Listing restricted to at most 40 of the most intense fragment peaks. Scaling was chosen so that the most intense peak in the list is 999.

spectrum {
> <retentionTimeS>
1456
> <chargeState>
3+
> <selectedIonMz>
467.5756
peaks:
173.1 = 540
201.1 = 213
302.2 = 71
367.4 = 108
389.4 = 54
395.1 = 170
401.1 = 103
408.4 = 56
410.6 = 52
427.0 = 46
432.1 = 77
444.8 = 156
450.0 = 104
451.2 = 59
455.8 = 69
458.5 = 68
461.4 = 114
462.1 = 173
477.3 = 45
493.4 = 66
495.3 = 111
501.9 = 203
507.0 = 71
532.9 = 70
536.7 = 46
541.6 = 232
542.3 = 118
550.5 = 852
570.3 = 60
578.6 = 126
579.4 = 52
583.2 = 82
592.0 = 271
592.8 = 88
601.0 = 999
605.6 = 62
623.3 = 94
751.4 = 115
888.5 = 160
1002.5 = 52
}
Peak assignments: 173.1 [a2], 201.1 [b2], 302.2 [b3], 367.4 [y10 3+ or y7-H2O 2+], 401.1 [y11 3+], 444.8 [y8 2+ or b8-H2O 2+], 477.3 [y5-H2O], 495.3 [y5], 501.9 [y9 2+], 550.5 [y10 2+], 592.0 [y11-H2O 2+], 601.0 [y11 2+], 623.3 [y6], 751.4 [y7], 888.5 [y8], 1002.5 [y9]
Call: SLTPNHQKSSSSK 99%
Error: -0.4 ppm; Share of listed intensity explained: 66%; Bond coverage: 7 of 12; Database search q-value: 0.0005; Protein: Caveolae-associated protein 2 (CAVIN2, A0A6J0UZT4); Residues: 284-296; Organism: Pogona vitticeps; Precursor neutral mass: 1399.705 Da

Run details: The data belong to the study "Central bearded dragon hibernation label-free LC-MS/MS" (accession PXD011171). The sample was sourced from Pogona vitticeps. Digestion was done with trypsin. Source instrument: Orbitrap Fusion Lumos. Fragments were measured at unit resolution, so match them within 0.5 m/z.